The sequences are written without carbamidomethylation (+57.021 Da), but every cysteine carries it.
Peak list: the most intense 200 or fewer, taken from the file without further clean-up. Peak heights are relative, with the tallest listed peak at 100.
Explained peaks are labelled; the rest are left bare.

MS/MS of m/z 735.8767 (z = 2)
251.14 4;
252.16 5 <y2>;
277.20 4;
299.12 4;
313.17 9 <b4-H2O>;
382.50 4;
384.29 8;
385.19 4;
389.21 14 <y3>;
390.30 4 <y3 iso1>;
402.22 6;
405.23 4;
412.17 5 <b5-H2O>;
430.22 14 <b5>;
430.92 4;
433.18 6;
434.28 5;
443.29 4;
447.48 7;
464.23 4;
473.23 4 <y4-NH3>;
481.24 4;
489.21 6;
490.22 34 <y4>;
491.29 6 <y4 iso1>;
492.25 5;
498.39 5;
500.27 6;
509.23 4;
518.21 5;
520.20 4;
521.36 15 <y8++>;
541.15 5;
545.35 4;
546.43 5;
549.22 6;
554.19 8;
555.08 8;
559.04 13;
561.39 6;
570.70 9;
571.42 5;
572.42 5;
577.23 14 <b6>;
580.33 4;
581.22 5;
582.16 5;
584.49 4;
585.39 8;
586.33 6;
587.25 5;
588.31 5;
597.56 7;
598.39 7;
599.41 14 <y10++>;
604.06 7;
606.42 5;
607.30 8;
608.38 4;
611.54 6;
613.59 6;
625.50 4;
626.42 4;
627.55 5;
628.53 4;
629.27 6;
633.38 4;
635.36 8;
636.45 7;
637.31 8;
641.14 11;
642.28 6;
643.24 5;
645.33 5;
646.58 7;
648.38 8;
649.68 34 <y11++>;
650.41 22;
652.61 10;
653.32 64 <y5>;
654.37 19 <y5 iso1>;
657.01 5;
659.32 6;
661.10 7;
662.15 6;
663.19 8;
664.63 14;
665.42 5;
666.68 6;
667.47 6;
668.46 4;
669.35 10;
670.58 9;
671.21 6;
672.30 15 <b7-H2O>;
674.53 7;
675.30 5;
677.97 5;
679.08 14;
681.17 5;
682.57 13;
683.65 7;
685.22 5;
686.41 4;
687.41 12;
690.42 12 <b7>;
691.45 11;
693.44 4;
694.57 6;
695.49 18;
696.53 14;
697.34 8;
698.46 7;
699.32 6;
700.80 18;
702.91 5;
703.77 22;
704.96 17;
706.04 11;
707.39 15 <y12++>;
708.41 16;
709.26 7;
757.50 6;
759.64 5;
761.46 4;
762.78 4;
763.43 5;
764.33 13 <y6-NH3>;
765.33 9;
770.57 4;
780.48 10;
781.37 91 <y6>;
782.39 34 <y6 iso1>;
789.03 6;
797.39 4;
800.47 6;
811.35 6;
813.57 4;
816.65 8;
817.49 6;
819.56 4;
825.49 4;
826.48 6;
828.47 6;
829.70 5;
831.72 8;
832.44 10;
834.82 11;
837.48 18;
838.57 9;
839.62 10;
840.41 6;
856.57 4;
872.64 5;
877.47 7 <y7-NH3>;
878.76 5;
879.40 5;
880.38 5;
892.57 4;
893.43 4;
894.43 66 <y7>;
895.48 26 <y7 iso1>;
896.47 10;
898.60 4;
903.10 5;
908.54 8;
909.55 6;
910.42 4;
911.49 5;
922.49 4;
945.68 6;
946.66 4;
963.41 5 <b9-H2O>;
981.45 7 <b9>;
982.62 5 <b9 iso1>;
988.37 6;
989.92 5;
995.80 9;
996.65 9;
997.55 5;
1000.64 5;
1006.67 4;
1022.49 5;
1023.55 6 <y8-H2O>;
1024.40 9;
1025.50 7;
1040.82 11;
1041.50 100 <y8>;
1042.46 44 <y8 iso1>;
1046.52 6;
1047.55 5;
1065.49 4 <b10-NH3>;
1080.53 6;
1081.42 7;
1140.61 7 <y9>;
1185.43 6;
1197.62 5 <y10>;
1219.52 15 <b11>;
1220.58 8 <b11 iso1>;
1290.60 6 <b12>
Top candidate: GDTGVFLQYTHAR[+6.0201] (99%)
PTMs: a heavy SILAC label on R13
Molecular formula: C59[13C]6H97N19O20
Mass error: +2.0 ppm
Share of listed intensity explained: 40%
Backbone bonds with an ion: 12 of 12
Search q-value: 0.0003
Organism: Homo sapiens
Neutral mass: 1469.739 Da
Residues the ladder does not order: none

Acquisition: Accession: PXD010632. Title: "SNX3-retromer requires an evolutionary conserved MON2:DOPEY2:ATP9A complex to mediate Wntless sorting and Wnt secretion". Sample species: Homo sapiens. The study identifies interaction partners of the retromer-associated sorting nexin SNX3 in human cells to understand how SNX3-retromer sorts the Wnt chaperone Wntless. GFP, GFP-SNX3 and GFP-SNX12 expressing RPE-1 cells were SILAC-labelled, immunoisolated with GFP traps, pooled and analysed together in one multiplexed LC-MS/MS dataset. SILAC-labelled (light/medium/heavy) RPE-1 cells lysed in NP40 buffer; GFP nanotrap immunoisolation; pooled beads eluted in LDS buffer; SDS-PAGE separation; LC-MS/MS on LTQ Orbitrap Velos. Sample details: strain: RPE-1; material: cell lysate; extract: GFP nanotrap immunoprecipitation; silac channels: GFP (light), GFP-SNX3 (medium), GFP-SNX12 (heavy). The protease used was trypsin. Run on LTQ Orbitrap Velos, fragmented with CID. Fragment masses are of low resolution, good to about 0.5 m/z.